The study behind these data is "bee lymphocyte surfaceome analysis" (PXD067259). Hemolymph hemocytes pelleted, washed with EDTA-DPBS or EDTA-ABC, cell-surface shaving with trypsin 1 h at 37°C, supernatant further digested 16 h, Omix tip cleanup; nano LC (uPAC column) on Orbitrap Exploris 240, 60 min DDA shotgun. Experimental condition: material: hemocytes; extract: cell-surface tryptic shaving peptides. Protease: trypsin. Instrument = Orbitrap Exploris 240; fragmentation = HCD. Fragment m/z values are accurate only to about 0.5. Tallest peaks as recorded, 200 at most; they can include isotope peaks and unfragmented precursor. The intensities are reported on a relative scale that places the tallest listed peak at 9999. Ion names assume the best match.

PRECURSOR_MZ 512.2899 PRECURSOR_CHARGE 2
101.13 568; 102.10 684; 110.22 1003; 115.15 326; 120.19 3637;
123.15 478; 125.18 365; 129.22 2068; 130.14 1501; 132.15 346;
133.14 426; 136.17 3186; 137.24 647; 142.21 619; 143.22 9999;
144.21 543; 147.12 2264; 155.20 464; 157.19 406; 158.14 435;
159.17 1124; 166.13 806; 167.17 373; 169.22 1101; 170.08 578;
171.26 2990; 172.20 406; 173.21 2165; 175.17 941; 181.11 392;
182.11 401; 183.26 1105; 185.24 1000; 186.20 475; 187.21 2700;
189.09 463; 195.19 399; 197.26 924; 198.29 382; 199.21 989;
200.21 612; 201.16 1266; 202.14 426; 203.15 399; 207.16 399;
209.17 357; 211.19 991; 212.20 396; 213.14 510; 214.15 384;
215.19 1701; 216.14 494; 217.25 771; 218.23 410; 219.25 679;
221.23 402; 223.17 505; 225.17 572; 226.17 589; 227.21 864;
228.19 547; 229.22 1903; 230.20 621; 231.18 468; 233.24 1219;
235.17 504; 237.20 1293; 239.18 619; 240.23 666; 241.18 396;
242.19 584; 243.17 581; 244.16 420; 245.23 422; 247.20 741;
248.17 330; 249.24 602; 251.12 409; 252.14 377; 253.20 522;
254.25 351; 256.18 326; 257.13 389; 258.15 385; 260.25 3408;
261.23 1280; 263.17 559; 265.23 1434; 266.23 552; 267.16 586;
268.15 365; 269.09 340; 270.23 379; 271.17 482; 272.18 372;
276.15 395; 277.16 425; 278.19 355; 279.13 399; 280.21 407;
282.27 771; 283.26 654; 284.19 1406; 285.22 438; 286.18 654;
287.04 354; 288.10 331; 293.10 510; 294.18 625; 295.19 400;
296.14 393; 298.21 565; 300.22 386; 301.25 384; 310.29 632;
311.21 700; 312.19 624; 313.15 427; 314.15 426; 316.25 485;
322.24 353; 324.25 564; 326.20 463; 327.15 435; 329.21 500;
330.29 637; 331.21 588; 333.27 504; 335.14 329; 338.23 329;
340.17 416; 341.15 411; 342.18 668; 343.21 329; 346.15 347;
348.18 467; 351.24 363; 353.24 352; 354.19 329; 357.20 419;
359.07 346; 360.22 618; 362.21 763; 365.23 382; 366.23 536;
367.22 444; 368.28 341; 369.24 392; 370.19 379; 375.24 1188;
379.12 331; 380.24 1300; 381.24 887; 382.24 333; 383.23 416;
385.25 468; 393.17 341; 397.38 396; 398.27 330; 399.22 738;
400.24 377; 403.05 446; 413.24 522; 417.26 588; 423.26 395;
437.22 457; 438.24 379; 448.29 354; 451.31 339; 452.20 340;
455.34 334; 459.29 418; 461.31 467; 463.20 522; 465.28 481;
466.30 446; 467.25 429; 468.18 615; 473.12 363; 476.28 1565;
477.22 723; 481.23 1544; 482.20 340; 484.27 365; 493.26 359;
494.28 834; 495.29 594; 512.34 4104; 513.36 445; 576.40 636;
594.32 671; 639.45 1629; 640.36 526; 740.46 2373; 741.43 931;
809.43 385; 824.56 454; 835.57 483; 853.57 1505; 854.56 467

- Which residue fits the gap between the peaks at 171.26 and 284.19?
  Observed difference: 112.93. Matching residue: leucine or isoleucine (L/I). Residue mass: 113.08.

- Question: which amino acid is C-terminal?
  Lysine, symbol K.

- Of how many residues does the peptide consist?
  9 residues in total.

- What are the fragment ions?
  - 147.12: y1 +K
- 260.25: y2 +I
- 375.24: y3 +D
- 476.28: y4 +T
- 639.45: y5 +Y
- 740.46: y6 +T
- 853.57: y7 +L
- 171.26: b2 +GI
- 284.19: b3 +L
- 129.22: y1-H2O
- 143.22: a2
- 136.17: immonium Y
- 640.36: y5 isotope
- 741.43: y6 isotope
- 854.56: y7 isotope

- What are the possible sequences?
  1. GILTYTDIK (firm, 99%)

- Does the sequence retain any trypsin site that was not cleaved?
  None present.